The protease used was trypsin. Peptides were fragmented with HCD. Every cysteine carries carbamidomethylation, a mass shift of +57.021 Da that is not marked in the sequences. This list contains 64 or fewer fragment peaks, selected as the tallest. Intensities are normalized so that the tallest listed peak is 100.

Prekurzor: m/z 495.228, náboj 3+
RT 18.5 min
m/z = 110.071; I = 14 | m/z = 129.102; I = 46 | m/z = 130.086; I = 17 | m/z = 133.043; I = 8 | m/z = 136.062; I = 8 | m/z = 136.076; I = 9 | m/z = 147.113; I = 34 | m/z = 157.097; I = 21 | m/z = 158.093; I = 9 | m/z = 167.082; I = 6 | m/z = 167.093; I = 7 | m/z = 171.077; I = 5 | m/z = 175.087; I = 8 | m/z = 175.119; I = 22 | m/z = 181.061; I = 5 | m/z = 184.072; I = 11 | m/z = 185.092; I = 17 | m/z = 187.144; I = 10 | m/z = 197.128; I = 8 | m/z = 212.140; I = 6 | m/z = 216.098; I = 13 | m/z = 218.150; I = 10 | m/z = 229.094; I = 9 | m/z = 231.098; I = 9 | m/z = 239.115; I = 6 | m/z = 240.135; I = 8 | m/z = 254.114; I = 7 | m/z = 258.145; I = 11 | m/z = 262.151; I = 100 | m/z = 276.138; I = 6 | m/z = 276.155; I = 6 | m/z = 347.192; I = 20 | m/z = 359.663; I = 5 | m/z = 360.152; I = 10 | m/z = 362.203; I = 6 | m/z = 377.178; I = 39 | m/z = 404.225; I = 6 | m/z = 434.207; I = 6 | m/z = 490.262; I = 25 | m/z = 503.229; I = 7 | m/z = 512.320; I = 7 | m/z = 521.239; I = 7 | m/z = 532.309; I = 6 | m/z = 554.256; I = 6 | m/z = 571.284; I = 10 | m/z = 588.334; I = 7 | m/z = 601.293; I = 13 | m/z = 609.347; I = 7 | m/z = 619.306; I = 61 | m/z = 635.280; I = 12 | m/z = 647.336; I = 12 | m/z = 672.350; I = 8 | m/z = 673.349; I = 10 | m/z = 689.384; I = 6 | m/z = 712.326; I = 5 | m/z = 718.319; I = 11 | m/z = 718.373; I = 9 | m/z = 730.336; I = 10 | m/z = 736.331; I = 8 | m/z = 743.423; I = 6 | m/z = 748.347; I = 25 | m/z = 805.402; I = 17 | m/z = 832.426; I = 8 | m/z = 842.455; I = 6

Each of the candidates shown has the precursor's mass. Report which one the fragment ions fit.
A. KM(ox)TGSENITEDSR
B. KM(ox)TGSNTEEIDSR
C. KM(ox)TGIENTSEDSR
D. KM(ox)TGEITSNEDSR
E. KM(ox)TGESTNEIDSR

Option B. The number of matched b and y ions is 7 for A, 12 for B, 6 for C, 6 for D and 8 for E.

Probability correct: 0.99
Fragment assignments: 158.093 (y1-NH3), 175.119 (y1), 212.140 (b2-CH4SO), 216.098 (NT internal), 231.098 (TE internal), 262.151 (y2), 276.138 (b2), 359.663 (b7-H2O 2+), 360.152 (TGSN internal), 377.178 (y3), 434.207 (b4), 490.262 (y4), 503.229 (b5-H2O), 521.239 (b5), 554.256 (b10 2+), 571.284 (b6-CH4SO), 601.293 (y5-H2O), 619.306 (y5), 635.280 (b6), 718.319 (b7-H2O), 730.336 (y6-H2O), 736.331 (b7), 748.347 (y6)